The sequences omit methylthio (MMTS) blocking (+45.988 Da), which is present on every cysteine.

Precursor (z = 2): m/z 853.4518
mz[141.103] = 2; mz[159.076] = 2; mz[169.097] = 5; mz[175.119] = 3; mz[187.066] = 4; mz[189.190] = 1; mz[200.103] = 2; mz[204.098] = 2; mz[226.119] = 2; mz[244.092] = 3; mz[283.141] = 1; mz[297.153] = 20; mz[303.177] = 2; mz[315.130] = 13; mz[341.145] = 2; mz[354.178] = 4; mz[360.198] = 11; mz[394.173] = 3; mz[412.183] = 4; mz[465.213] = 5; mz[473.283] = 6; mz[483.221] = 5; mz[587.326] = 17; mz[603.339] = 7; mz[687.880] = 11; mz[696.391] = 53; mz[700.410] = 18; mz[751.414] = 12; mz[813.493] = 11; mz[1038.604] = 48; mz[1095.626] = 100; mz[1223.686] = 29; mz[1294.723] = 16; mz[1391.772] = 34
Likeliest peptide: ADQPAQGPQLLNLGQR - 0.99
PTMs: none
Calculated monoisotopic mass: 1704.8907 Da
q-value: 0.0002
Stretches of unproven order: A1-Q3, P8-Q9
Annotation: 141.103 -> int(PA-CO), 159.076 -> a(2)+, 169.097 -> int(PA), 175.119 -> y(1)+, 200.103 -> int(AQ), 226.119 -> int(QP), 244.092 -> int(DQ), 283.141 -> int(QGP), 297.153 -> int(QPA), 303.177 -> y(2)+, 315.130 -> b(3)+, 341.145 -> int(DQP), 354.178 -> int(PAQG), 360.198 -> y(3)+, 394.173 -> b(4)-H2O+, 412.183 -> b(4)+, 465.213 -> b(5)-H2O+, 473.283 -> y(4)+, 483.221 -> b(5)+, 587.326 -> y(5)+, 687.880 -> y(13)-NH3++, 696.391 -> y(13)++, 700.410 -> y(6)+, 813.493 -> y(7)+, 1038.604 -> y(9)+, 1095.626 -> y(10)+, 1223.686 -> y(11)+, 1294.723 -> y(12)+, 1391.772 -> y(13)+

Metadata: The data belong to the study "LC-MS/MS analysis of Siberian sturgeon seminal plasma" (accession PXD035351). In terms of species, the sample is from Acipenser baerii. Sample conditions: material: seminal plasma; treatment: LH-RH injection. Peptides were generated by digestion with trypsin. The instrument was Orbitrap Exploris 480.